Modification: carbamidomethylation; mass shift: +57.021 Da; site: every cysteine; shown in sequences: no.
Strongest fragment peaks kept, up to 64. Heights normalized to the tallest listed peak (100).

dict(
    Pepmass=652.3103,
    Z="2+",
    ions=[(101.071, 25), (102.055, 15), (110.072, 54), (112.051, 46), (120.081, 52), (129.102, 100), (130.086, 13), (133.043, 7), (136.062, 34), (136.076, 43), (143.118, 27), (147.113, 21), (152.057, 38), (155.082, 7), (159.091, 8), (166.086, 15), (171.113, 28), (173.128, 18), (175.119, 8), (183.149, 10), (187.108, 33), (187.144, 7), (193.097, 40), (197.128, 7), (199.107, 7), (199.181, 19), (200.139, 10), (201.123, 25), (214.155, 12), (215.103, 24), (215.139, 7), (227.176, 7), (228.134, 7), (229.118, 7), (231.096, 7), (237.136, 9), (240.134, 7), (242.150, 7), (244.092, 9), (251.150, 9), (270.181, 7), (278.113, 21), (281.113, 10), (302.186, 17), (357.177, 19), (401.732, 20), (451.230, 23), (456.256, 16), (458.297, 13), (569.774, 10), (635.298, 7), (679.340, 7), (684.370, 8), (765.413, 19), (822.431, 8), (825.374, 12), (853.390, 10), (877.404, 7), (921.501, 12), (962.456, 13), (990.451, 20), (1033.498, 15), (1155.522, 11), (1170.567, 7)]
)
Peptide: DVVHIDSEKDF
Probability correct: 0.75
Measured neutral mass: 1302.606 Da
Peaks accounted for: y1 at 166.086, y2 at 281.113, y7 at 853.390, y8 at 990.451, b2 at 215.103, b4 at 451.230, b6 at 679.340, b10^2 at 569.774, b8-H2O at 877.404, a2 at 187.108, immonium E at 102.055, immonium H at 110.072, immonium F at 120.081

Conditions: Sampled organism(s): Mus musculus. Sample details: strain: NOD; material: pancreatic islets. The peptides result from digestion with trypsin. What were the spectra measured on? timsTOF. Fragment m/z values are singly charged equivalents where a charge could be assigned, and as recorded otherwise.